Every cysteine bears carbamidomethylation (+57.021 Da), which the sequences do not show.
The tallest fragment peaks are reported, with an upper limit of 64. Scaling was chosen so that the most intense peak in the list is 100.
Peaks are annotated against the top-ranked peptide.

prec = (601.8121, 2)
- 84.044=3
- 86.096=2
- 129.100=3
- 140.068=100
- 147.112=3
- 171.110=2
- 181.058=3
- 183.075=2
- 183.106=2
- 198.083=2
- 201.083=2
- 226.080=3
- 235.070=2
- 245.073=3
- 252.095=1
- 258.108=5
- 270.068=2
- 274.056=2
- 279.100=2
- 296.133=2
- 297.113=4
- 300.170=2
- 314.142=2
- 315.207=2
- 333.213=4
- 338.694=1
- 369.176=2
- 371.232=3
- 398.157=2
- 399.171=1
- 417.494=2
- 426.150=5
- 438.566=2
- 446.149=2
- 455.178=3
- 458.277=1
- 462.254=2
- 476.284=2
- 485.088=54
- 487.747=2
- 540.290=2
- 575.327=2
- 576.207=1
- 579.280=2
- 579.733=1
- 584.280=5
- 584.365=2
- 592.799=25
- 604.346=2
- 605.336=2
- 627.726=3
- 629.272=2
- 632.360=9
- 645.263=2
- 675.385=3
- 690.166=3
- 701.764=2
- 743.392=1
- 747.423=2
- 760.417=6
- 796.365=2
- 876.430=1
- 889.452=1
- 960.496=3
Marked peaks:
147.11,y1 +K
333.21,y3 +SV
462.25,y4 +E
632.36,y6 +GI
760.42,y7 +Q
889.45,y8 +E
960.50,y9 +A
314.14,b3 +QNA
315.21,y3-H2O
743.39,y7-NH3
226.08,b2-NH3
296.13,b3-H2O
592.80,parent-H2O²⁺
84.04,imm(E-H2O)
86.10,imm(L/I)
Top candidate: QNAEQGIESVK
Estimated confidence: good, 90%
Theoretical neutral mass: 1201.5939 Da
Error: +13.1 ppm
Explained intensity: 21%
Source protein: DUF1508 domain-containing protein (HFX_2916, I3R8M6)
Position in protein: 38-48
Measured neutral mass: 1201.610 Da
Order taken from the database: Q1-N2, G6-I7, S9-V10

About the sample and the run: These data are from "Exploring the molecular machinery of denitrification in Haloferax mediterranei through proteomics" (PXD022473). The sample was obtained from Haloferax mediterranei ATCC 33500. Recorded for this sample: strain: R-4 (ATCC 33500); material: membrane fraction (detergent micelles); genotype: wild type; treatment: anaerobic with 50 mM nitrate (denitrifying); time: 6 days anaerobic incubation; medium: 20% salt water with 0.5% yeast extract; extract: Triton X-100 solubilised membrane proteins; method: reversed-phase peptide LC, positive ESI QTOF, Auto MS/MS. Proteins were cut into peptides with trypsin. The fragmentation method was CID.